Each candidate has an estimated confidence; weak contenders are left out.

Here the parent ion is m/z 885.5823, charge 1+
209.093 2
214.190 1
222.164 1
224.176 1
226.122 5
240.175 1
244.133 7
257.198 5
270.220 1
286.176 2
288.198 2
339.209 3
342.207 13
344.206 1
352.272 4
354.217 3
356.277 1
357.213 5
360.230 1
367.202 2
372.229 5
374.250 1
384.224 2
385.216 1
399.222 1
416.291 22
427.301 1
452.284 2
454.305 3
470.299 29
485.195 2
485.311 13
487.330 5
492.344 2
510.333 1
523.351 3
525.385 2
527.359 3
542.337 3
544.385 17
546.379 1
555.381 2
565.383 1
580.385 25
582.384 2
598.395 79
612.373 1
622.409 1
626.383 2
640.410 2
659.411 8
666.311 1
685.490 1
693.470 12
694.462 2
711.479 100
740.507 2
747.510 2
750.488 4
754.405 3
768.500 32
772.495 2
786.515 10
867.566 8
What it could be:
1. LLDKKIGV [uncertain, 60%]
2. IKDLKLGV [uncertain, 40%]
More than one sequence is compatible with the scan.
Precursor neutral mass: 884.575 Da
Matched peaks under the best match:
m/z 711.479: b6
m/z 598.395: b5
m/z 768.500: b7
m/z 470.299: b4
m/z 580.385: b5-H2O
m/z 416.291: y4
m/z 544.385: y5
m/z 485.311: int. LDKK
m/z 342.207: b3
m/z 693.470: b6-H2O
m/z 659.411: y6
m/z 867.566: prec-H2O
m/z 244.133: int. DK
m/z 372.229: int. DKK
m/z 357.213: int. LDK
m/z 257.198: int. KK
m/z 750.488: b7-H2O
m/z 527.359: y5-NH3
m/z 452.284: b4-H2O
m/z 740.507: a7
m/z 772.495: y7
m/z 694.462: b6-H2O isotope
m/z 427.301: int. KKIG

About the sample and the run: Origin (species): Homo sapiens. Islets lysed by bead beating in IGEPAL buffer; HLA-I complexes immunoprecipitated with W6/32 beads, peptides acid-eluted, 5 kDa filtered, C18 cleaned; nanoElute Aurora C18 60 min gradient on timsTOF SCP, DDA-PASEF. Sample details: material: pancreatic islets; clinical group: non-diabetic donor; treatment: none (untreated); extract: HLA class I-bound peptides (W6/32 immunoprecipitation). Digestion enzyme: none used. The experiment used timsTOF SCP as its mass spectrometer.